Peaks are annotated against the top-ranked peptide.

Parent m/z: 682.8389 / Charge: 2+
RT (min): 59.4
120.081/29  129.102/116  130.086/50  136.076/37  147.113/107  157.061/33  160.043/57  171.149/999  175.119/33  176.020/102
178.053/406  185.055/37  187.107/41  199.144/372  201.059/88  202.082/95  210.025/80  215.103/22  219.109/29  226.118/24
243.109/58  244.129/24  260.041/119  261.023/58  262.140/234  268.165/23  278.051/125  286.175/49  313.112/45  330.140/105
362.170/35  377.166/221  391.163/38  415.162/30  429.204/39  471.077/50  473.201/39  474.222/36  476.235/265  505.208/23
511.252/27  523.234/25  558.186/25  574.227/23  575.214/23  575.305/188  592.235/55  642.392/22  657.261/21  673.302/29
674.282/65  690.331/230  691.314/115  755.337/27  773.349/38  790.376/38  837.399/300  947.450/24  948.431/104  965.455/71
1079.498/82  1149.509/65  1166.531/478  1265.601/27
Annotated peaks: [(147.113, "y1 +K"), (262.140, "y2 +D"), (377.166, "y3 +D"), (476.235, "y4 +V"), (575.305, "y5 +V"), (690.331, "y6 +D"), (837.399, "y7 +F"), (965.455, "y8 +Q"), (1079.498, "y9 +N"), (1166.531, "y10 +S"), (1265.601, "y11 +V"), (199.144, "b2 +VV"), (286.175, "b3 +S"), (790.376, "b7"), (129.102, "y1-H2O"), (130.086, "y1-NH3"), (244.129, "y2-H2O"), (673.302, "y6-NH3"), (947.450, "y8-H2O"), (948.431, "y8-NH3"), (474.222, "y8-H2O(2+)"), (1149.509, "y10-NH3"), (268.165, "b3-H2O"), (511.252, "b5-NH3"), (773.349, "b7-NH3"), (171.149, "a2"), (187.107, "VS internal"), (202.082, "SN internal"), (215.103, "DV internal"), (243.109, "NQ internal"), (330.140, "SNQ internal"), (362.170, "FDV internal"), (391.163, "QFD internal"), (505.208, "NQFD internal"), (120.081, "immonium F")]
Possible sequences:
1) VVSNQFDVVDDK	99%
Modified residues: none
Formula: C59H93N15O22
Calculated mass: 1363.6620 Da
Precursor mass error: +0.9 ppm
Cleavages seen: 11 of 11
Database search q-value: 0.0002
Precursor neutral mass: 1363.663 Da
Residues the ladder does not order: none

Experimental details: The sample was taken from Tenebrio molitor. The sample: material: ovary; time: 1 days post-eclosion. The digest was prepared with trypsin. Spectra from Q Exactive HF, fragmentation method HCD.